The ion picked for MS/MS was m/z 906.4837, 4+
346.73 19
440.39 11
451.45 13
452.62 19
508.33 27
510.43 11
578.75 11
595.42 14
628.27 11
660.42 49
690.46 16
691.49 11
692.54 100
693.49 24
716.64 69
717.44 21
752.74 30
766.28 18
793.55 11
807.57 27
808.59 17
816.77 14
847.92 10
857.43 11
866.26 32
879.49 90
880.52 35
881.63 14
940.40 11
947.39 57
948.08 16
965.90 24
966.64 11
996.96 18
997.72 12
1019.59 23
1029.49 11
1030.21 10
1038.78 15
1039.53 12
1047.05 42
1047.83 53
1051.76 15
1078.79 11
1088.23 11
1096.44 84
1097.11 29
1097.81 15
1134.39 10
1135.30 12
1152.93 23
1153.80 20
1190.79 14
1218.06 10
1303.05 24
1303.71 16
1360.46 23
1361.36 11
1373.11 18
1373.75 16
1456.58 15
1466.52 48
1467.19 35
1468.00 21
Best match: [+42.0106]-M[+15.9949]EGAK[+304.2054]PTLQLVYQAVQALYHDPDPSGK[+304.2054]
Conf.: confident
Monoisotopic mass: 3621.8962 Da
Intensity explained: 61%
Bond coverage: 15 of 26
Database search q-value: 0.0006
Protein match: Transportin 3 (Tnpo3, D4AAM0)
Position in protein: 1-27
Precursor neutral mass: 3621.906 Da
Order taken from the database: M1-K5, P6-L8, Q9-L10, Q13-A14, A17-H20
Fragment assignments: 346.73 -> y(4)++, 440.39 -> b(5)++, 451.45 -> y(1), 508.33 -> y(2), 510.43 -> y(7)++, 595.42 -> y(3), 692.54 -> y(4), 693.49 -> y(4) 13C, 716.64 -> b(10)++, 752.74 -> y(11)++, 766.28 -> b(11)++, 807.57 -> y(5), 808.59 -> y(5) 13C, 866.26 -> y(13)++, 879.49 -> b(5), 880.52 -> b(5) 13C, 947.39 -> b(14)++, 965.90 -> y(15)++, 996.96 -> b(15)++, 1019.59 -> y(7), 1047.05 -> y(16)++, 1051.76 -> b(16)-H2O++, 1096.44 -> b(17)++ or y(17)++, 1190.79 -> b(8), 1303.05 -> b(20)++, 1360.46 -> b(21)++, 1373.11 -> y(22)++, 1466.52 -> b(23)++

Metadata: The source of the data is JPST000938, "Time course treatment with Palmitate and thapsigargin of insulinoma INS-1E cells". Sample from Rattus rattus. Sample conditions: material: INS-1E insulinoma cells; strain: INS-1E. Proteins were digested with trypsin. The instrument was LTQ Orbitrap Velos, and the fragmentation method was CID. Expect fragment mass errors of up to 0.5 m/z.